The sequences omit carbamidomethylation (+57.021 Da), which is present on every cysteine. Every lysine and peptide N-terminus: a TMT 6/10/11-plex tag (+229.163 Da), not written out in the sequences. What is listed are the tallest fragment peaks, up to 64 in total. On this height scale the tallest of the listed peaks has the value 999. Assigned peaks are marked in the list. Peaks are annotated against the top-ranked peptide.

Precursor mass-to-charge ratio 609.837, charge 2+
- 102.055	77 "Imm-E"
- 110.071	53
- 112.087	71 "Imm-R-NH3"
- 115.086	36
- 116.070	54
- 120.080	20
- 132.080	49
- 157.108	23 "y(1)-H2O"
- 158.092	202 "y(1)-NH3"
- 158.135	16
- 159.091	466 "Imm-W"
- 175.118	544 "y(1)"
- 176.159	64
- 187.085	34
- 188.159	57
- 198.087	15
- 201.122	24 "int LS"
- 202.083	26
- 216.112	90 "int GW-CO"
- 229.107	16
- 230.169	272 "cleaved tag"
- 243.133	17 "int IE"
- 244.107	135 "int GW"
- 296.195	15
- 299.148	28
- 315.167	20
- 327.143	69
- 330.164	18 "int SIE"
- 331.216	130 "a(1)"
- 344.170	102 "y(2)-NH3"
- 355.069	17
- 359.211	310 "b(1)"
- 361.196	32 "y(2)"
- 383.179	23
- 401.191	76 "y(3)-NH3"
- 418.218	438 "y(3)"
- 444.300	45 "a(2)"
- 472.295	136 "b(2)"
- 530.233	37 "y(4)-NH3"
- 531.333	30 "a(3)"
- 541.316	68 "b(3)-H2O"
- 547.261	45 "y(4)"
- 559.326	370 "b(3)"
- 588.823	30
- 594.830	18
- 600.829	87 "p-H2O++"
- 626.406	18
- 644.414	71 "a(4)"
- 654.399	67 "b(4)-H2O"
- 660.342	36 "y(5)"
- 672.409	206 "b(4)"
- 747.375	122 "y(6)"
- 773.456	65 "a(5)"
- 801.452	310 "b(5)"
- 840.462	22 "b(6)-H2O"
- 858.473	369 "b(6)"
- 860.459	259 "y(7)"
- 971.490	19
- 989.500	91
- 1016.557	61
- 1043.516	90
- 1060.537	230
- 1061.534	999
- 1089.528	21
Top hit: ELSIEGWR, secure
PTMs: only the fixed ones | Molecular formula: C52[13C]4H88N13[15N]O16 | Monoisotopic mass: 1217.6607 Da | Backbone bonds with an ion: 7 of 7 | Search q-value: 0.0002 | Species: Nematostella vectensis | Observed mass: 1217.659 Da

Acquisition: Organism of origin: Nematostella vectensis. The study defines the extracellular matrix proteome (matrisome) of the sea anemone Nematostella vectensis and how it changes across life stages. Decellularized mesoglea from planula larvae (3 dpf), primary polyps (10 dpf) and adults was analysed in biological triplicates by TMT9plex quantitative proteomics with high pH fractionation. Peptides were generated by digestion with trypsin. Measurements were performed with Q Exactive as the instrument.